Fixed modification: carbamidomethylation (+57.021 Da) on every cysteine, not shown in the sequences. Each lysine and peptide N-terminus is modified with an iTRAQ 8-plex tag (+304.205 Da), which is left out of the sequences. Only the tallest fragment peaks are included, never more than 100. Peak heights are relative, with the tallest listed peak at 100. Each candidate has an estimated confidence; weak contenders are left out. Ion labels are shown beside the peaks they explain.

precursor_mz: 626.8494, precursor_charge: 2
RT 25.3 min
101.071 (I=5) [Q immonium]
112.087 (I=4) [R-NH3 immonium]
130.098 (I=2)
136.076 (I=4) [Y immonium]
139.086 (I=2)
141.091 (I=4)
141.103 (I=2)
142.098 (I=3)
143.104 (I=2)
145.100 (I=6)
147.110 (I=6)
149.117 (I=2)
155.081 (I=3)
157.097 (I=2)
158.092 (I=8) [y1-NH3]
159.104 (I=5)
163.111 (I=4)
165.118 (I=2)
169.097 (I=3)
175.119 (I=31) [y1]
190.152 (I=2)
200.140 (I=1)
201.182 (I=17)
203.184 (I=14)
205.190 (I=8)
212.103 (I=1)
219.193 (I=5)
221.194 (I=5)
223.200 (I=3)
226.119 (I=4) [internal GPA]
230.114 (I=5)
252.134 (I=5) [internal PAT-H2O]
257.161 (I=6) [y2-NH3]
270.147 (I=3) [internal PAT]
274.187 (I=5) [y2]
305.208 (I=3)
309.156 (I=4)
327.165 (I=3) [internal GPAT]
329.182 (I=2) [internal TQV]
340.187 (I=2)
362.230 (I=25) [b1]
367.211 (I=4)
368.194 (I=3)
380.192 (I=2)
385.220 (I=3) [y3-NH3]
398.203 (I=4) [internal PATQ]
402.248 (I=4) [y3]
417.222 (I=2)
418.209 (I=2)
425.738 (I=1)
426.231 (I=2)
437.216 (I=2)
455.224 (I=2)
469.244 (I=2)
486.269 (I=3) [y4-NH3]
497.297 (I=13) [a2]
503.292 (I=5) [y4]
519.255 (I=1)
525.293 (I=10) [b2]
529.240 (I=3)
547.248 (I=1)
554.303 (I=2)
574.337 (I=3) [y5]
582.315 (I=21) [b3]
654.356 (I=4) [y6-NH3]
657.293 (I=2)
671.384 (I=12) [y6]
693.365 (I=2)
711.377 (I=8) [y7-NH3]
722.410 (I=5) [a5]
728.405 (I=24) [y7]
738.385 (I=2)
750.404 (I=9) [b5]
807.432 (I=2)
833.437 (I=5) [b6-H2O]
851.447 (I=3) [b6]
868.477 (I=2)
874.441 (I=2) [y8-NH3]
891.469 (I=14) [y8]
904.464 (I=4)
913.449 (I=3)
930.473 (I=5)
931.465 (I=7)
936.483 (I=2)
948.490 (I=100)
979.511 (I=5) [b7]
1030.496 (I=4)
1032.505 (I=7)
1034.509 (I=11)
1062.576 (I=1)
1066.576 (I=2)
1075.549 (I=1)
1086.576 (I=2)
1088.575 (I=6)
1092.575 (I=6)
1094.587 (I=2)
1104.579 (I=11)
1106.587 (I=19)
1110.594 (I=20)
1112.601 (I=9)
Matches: {"GYGPATQVR": "almost certain, 99%"}
PTMs: only the fixed ones
Theoretical neutral mass: 1251.6878 Da
Explained intensity: 41%
Bonds covered: 8 of 8

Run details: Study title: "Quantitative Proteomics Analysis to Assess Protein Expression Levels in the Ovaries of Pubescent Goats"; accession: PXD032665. Material from Capra hircus was analysed. The enzyme used for digestion was trypsin. MS/MS acquired on Q Exactive HF.